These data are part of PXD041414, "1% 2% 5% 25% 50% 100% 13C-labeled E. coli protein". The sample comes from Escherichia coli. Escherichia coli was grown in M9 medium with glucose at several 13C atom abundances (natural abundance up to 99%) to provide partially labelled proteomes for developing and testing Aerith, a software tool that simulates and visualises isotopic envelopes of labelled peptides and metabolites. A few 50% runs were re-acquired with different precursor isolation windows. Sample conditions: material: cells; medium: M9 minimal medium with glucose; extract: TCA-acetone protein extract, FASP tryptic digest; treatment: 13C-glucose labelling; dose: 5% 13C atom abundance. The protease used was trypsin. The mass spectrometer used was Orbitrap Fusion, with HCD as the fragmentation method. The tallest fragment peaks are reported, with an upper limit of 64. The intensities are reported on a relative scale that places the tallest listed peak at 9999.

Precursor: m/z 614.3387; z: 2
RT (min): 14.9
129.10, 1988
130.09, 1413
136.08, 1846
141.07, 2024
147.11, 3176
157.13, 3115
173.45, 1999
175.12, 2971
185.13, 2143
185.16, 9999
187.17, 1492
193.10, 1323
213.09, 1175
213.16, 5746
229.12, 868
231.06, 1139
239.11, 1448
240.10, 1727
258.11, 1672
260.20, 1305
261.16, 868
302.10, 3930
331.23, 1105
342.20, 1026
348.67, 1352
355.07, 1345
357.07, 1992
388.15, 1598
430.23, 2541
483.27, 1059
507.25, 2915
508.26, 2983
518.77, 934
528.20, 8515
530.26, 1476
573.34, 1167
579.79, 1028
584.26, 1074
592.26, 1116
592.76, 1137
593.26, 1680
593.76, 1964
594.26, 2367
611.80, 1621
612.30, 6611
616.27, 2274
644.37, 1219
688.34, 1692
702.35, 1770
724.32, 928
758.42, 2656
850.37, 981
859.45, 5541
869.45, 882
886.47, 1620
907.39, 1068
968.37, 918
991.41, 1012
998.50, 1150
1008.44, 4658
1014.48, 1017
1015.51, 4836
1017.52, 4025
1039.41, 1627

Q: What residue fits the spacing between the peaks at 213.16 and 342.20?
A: The difference is 129.04, which corresponds to glutamate (E), residue mass 129.04.

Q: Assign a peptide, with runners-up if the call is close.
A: LVEQNANQALK, almost certain

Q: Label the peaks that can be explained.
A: 129.10 is y1-18, 130.09 is y1-17, 147.11 is y1, 185.16 is a2, 213.16 is b2, 260.20 is y2, 331.23 is y3, 342.20 is b3, 508.26 is y9(2+), 573.34 is y5, 644.37 is y6, 758.42 is y7, 869.45 is y8-17, 886.47 is y8, 998.50 is y9-17, 1015.51 is y9

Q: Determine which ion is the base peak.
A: m/z 185.16, ion a2, the first 2 residues (LV), charge 1+, minus CO.

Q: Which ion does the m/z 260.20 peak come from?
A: m/z 260.20 is labelled y2, which refers to the last 2 residues (LK), charge 1+.

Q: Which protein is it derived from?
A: High-affinity branched-chain amino acid transport ATP-binding protein LivF (livF, P22731), residues 192 to 202.